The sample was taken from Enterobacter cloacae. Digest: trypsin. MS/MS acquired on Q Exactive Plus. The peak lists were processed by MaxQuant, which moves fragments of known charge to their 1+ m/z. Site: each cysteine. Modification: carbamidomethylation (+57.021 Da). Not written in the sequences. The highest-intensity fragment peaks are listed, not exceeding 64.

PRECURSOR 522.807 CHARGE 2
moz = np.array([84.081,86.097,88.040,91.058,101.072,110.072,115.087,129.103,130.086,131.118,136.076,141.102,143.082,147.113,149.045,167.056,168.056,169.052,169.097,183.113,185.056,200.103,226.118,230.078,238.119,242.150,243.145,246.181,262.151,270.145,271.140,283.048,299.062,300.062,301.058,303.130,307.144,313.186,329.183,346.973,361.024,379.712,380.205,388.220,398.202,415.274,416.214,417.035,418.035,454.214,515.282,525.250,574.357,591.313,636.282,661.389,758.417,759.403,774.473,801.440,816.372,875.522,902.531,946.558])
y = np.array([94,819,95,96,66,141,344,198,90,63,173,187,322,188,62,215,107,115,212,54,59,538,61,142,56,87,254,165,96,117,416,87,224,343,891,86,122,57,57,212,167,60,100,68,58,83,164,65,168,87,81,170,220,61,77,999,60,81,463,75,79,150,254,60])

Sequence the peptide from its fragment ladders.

Given a precursor m/z of 522.807 and a charge of 2+, the neutral mass equals 1043.599 Da.

The y series is read from the C-terminus and starts from water plus a proton (19.018):
y1 147.113: +128.095 = K
y2 246.181: +99.068 = V
y? 574.357: +328.176 = a stretch of undetermined residues
y? 661.389: +87.032 = S
y? 774.473: +113.084 = L/I
y? 902.531: +128.058 = possibly Q, or A + G (order not shown)
The last y ion falls 142.08 short of MH+, which corresponds to tentatively A + A

Start at 1.007 (a proton) and follow the b series from the N-terminus:
b2 143.082: +142.075 = tentatively A + A
b3 200.103: +57.021 = G
b4 271.140: +71.037 = A

What the steps support is (142.075 Da)GALS(328.176 Da)VK; they leave the rest open. Mass does not tell L from I, so L stands for either.

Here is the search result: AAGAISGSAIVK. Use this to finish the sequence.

The gap of 142.075 is AA, calculated 142.074.
The gap of 328.176 is GSAI, calculated 328.175.
Peptide mass: 1043.598 Da (calculated).

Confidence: 99%
Peak assignments:
84.08,imm(K-NH3)
86.10,imm(L/I)
115.09,a2
129.10,y1-H2O
130.09,y1-NH3
143.08,b2
147.11,y1
200.10,b3
242.15,int(GAI)
243.15,a4
246.18,y2
271.14,b4
303.13,int(SGSA)
313.19,int(AGAI)
329.18,int(GAIS)
574.36,y6
661.39,y7
774.47,y8
902.53,y10